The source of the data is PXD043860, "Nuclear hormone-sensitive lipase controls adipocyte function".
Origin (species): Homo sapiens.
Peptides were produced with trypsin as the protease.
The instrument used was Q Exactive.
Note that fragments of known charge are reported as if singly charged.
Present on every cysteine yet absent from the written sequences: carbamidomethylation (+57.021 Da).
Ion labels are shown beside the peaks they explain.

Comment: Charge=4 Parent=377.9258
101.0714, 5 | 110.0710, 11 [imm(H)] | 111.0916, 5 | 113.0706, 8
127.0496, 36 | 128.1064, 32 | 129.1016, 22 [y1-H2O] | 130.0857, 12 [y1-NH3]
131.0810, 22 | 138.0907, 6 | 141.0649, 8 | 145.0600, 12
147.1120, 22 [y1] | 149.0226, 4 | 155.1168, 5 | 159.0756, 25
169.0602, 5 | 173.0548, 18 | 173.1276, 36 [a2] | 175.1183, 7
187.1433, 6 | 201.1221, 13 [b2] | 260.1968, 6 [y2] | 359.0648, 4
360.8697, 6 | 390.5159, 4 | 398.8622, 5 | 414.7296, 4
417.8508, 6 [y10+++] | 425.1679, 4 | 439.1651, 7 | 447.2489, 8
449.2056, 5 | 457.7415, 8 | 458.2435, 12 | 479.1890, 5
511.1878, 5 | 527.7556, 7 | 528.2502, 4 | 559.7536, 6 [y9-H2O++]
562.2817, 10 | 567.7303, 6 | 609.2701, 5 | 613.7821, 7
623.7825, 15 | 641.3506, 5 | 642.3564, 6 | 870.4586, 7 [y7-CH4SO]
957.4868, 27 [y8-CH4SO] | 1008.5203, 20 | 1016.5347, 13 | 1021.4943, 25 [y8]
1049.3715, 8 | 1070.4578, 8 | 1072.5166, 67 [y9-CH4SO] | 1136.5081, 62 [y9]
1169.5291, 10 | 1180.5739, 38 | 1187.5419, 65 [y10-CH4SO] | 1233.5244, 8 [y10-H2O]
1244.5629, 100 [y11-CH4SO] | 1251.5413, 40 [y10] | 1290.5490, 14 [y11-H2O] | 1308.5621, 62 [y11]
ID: VTGDDSM[+15.9949]RM[+15.9949]SHLK (confidence 99%)
PTMs: oxidation on M7 and oxidation on M9
Calculated monoisotopic mass: 1507.6759 Da
Error: -1.2 ppm
Intensity explained: 58%
Bond coverage: 6 of 12
Source protein: Filamin-A (FLNA, P21333)
Species: Homo sapiens